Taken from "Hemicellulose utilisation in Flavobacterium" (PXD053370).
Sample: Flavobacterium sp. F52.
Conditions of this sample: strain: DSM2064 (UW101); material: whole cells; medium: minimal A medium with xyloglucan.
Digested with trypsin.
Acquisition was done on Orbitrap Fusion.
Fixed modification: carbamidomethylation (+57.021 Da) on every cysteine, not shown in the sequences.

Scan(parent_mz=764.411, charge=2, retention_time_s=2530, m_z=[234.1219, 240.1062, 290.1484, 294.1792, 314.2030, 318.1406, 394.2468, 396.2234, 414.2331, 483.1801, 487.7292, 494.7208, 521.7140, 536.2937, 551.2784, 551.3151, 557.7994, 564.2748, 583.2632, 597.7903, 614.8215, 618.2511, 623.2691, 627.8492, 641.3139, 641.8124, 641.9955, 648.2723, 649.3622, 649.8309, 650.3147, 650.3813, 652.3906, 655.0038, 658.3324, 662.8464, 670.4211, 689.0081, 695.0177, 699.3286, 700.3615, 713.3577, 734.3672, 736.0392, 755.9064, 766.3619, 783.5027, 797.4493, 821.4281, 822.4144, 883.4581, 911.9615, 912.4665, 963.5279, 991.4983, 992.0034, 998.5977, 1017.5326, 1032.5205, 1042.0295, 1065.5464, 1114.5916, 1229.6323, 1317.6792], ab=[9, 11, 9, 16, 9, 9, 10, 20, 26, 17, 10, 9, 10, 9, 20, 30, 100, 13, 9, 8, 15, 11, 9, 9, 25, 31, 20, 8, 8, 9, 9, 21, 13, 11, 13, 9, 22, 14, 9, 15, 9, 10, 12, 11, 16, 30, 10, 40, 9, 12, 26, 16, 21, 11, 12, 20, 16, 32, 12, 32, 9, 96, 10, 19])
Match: LVSNPGYFVSAVFK [0.99]
Elemental formula: C74H110N16O19 | Calculated monoisotopic mass: 1526.8133 Da | Cleavages seen: 8 of 13 | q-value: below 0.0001 | Order not shown by the fragments: L1-V2, G6-Y7, S10-V12, F13-K14
Peaks accounted for: y2+ 294.1792; y5+ 551.3151; y6+ 650.3813; y7+ 797.4493; y9+ 1017.5326; y10+ 1114.5916; y10++ 557.7994; y11++ 614.8215; y12++ 658.3324; b4+ 414.2331; b4-H2O+ 396.2234; b6-NH3+ 551.2784; b7-H2O+ 713.3577; int PGY 318.1406; int PGYFV 564.2748